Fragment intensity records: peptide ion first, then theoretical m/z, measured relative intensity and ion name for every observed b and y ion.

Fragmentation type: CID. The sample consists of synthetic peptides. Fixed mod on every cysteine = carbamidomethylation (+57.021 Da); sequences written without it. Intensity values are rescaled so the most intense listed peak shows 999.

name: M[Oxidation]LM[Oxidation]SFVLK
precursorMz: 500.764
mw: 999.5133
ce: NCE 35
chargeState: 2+
ms2:
  854.415: 225  # b7
  853.485: 104  # y7
  741.331: 481  # b6
  740.401: 999  # y6
  642.263: 48  # b5
  593.366: 480  # y5
  506.334: 55  # y4
  495.194: 6  # b4
  427.246: 98  # y7(2+)
  408.162: 206  # b3
  370.704: 48  # y6(2+)
  359.265: 155  # y3
  297.186: 1  # y5(2+)
  261.127: 210  # b2
  260.197: 204  # y2
  147.113: 65  # y1

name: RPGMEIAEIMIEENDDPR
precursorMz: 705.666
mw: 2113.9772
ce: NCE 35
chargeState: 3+
ms2:
  1370.681: 11  # b12
  1360.605: 6  # y11
  1241.638: 67  # b11
  1231.562: 3  # y10
  1128.554: 148  # b10
  1118.478: 53  # y9
  997.514: 79  # b9
  987.438: 209  # y8
  979.945: 22  # y17(2+)
  970.940: 135  # b17(2+)
  931.419: 35  # y16(2+)
  922.414: 999  # b16(2+)
  902.908: 24  # y15(2+)
  884.429: 100  # b8
  874.354: 447  # y7
  864.900: 159  # b15(2+)
  837.388: 33  # y14(2+)
  807.387: 203  # b14(2+)
  755.387: 32  # b7
  750.365: 200  # b13(2+)
  745.311: 254  # y6
  716.325: 32  # y12(2+)
  685.844: 494  # b12(2+)
  684.350: 437  # b6
  680.806: 39  # y11(2+)
  621.323: 697  # b11(2+)
  616.285: 233  # y10(2+)
  616.269: 233  # y5
  571.266: 13  # b5
  564.781: 572  # b10(2+)
  559.743: 99  # y9(2+)
  502.226: 180  # y4
  499.260: 246  # b9(2+)
  494.223: 90  # y8(2+)
  442.718: 47  # b8(2+)
  437.680: 16  # y7(2+)
  387.199: 68  # y3
  378.197: 16  # b7(2+)
  373.159: 24  # y6(2+)
  286.136: 4  # b5(2+)
  272.172: 517  # y2
  254.161: 38  # b2

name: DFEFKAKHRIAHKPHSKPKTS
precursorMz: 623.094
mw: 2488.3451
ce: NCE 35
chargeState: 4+
ms2:
  1343.722: 2  # b11
  1217.675: 2  # y11
  1192.659: 1  # b20(2+)
  1159.601: 1  # b9
  1146.638: 3  # y10
  1142.135: 1  # b19(2+)
  1009.579: 8  # y9
  1003.500: 3  # b8
  976.077: 8  # y17(2+)
  965.513: 11  # b16(2+)
  921.997: 4  # b15(2+)
  912.029: 7  # y16(2+)
  881.484: 184  # y8
  876.511: 11  # y15(2+)
  866.441: 28  # b7
  853.468: 10  # b14(2+)
  812.463: 23  # y14(2+)
  795.441: 10  # b20(3+)
  784.431: 72  # y7
  740.894: 152  # b12(2+)
  738.346: 66  # b6
  719.061: 76  # b18(3+)
  686.710: 74  # b17(3+)
  672.365: 54  # b11(2+)
  667.309: 73  # b5
  651.054: 133  # y17(3+)
  647.372: 119  # y6
  615.001: 999  # b15(3+)
  609.341: 228  # y11(2+)
  608.355: 468  # y16(3+)
  584.676: 53  # y15(3+)
  573.823: 159  # y10(2+)
  569.314: 126  # b14(3+)
  560.340: 58  # y5
  539.214: 69  # b4
  505.293: 32  # y9(2+)
  502.253: 47  # b8(2+)
  496.292: 73  # y13(3+)
  494.265: 20  # b12(3+)
  444.258: 24  # y12(3+)
  441.246: 169  # y8(2+)
  432.245: 153  # y4
  406.563: 6  # y11(3+)
  392.145: 76  # b3
  387.205: 8  # b9(3+)
  382.884: 6  # y10(3+)
  337.198: 11  # y9(3+)
  335.193: 11  # y3
  335.171: 11  # b8(3+)
  334.158: 3  # b5(2+)
  324.190: 3  # y6(2+)
  294.500: 6  # y8(3+)
  263.103: 73  # b2
  262.149: 4  # y7(3+)
  216.462: 4  # y6(3+)
  207.098: 26  # y2

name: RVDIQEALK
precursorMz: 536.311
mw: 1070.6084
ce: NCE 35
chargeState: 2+
ms2:
  925.510: 999  # b8
  915.515: 44  # y8
  816.446: 42  # y7
  812.426: 930  # b7
  741.389: 736  # b6
  701.419: 340  # y6
  612.346: 195  # b5
  588.335: 28  # y5
  484.288: 106  # b4
  463.259: 33  # b8(2+)
  460.277: 79  # y4
  458.261: 30  # y8(2+)
  406.717: 135  # b7(2+)
  371.204: 558  # b3
  371.198: 558  # b6(2+)
  351.213: 5  # y6(2+)
  331.234: 267  # y3
  306.677: 54  # b5(2+)
  260.197: 163  # y2
  256.177: 27  # b2

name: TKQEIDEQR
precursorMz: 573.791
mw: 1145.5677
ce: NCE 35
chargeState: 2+
ms2:
  1045.527: 13  # y8
  972.463: 380  # b8
  917.432: 999  # y7
  844.405: 257  # b7
  789.374: 714  # y6
  715.362: 296  # b6
  660.331: 370  # y5
  600.335: 73  # b5
  547.247: 437  # y4
  523.267: 96  # y8(2+)
  487.251: 287  # b4
  459.220: 182  # y7(2+)
  432.220: 296  # y3
  422.706: 413  # b7(2+)
  395.190: 73  # y6(2+)
  358.208: 245  # b3
  358.185: 245  # b6(2+)
  330.669: 64  # y5(2+)
  303.178: 267  # y2
  274.127: 53  # y4(2+)
  244.129: 165  # b4(2+)
  230.150: 358  # b2
  175.119: 211  # y1

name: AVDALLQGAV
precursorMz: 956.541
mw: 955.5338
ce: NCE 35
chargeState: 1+
ms2:
  885.504: 2  # y9
  839.462: 999  # b9
  786.436: 22  # y8
  768.425: 212  # b8
  711.404: 406  # b7
  671.409: 9  # y7
  600.372: 15  # y6
  583.345: 198  # b6
  487.287: 50  # y5
  470.261: 77  # b5
  374.203: 18  # y4
  357.177: 15  # b4
  286.140: 5  # b3

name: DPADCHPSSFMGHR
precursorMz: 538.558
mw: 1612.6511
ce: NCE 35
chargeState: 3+
ms2:
  1114.426: 7  # b10
  1055.484: 2  # y9
  967.357: 4  # b9
  918.425: 39  # y8
  880.325: 6  # b8
  821.372: 15  # y7
  793.293: 2  # b7
  749.819: 17  # y13(2+)
  734.340: 36  # y6
  720.277: 20  # b13(2+)
  701.293: 756  # y12(2+)
  696.241: 79  # b6
  665.774: 485  # y11(2+)
  651.748: 10  # b12(2+)
  647.308: 42  # y5
  623.237: 20  # b11(2+)
  608.261: 300  # y10(2+)
  559.182: 15  # b5
  557.717: 29  # b10(2+)
  528.246: 51  # y9(2+)
  500.240: 999  # y4
  484.182: 33  # b9(2+)
  459.716: 174  # y8(2+)
  440.666: 14  # b8(2+)
  411.190: 7  # y7(2+)
  399.151: 79  # b4
  397.150: 5  # b7(2+)
  369.199: 54  # y3
  367.674: 6  # y6(2+)
  348.624: 4  # b6(2+)
  324.158: 11  # y5(2+)
  312.178: 5  # y2
  284.124: 74  # b3
  250.624: 8  # y4(2+)
  213.087: 54  # b2
  185.103: 71  # y3(2+)
  175.119: 15  # y1
  156.593: 2  # y2(2+)